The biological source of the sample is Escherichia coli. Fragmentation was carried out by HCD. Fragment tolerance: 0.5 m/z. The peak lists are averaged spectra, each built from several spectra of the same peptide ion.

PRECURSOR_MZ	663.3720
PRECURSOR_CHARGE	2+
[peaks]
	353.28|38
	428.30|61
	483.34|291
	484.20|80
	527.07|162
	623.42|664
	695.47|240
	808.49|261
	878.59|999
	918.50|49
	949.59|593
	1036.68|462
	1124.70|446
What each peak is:
  623.42 y6
  878.59 y9
  949.59 y10
  1036.68 y11
Putative peptide: TTSSAAIATGL(+6.02)AQK - 0.90
Mods: a heavy SILAC label on L11 | Molecular formula: C49[13C]6H98N16O21 | Monoisotopic mass: 1324.7294 Da | Explained intensity: 63% | Backbone bonds with an ion: 4 of 13 | From protein: Septum site-determining protein MinD (minD, P0AEZ3) | Species: Escherichia coli | Residues whose order the peaks leave open: T1-S3, A6-A8, T9-K14